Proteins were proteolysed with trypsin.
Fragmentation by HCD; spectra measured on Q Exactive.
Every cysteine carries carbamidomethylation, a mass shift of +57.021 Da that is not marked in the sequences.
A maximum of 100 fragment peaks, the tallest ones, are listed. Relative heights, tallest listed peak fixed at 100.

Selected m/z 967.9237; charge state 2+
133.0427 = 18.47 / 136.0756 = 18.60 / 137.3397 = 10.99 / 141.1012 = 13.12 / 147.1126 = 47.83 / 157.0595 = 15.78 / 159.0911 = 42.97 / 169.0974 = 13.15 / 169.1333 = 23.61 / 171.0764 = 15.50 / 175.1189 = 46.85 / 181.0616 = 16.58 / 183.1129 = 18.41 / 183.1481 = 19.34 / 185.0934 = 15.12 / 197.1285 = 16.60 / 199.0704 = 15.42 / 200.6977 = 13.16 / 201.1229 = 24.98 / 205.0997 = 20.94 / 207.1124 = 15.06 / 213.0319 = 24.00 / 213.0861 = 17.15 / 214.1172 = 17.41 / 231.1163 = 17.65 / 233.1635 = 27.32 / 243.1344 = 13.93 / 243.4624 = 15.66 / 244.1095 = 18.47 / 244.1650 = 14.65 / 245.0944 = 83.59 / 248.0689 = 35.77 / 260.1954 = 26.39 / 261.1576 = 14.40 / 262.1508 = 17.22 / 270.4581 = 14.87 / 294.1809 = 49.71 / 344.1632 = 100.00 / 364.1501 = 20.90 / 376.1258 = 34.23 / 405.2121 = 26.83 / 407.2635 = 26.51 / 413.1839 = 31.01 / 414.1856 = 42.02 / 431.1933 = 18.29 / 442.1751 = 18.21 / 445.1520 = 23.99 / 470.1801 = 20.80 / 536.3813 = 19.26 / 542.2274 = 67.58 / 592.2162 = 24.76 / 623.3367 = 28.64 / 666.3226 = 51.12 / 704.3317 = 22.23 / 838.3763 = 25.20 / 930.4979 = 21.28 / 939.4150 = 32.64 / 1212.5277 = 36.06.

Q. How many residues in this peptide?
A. 16 amino acid residues.

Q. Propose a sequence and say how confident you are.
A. SCQSFISWTGDGWEFK
Est. probability: 99%

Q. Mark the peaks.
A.
ion	m/z
Imm-C(cam)	133.0427
y_1	147.1126
Imm-W	159.0911
b_2	248.0689
y_2	294.1809
b_3	376.1258
y_3-H2O	405.2121
b_4-H2O	445.1520
b_5-H2O	592.2162
y_5	666.3226
y_7	838.3763
y_8	939.4150
y_10	1212.5277

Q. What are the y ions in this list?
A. y1, y2, y5, y7, y8 and y10.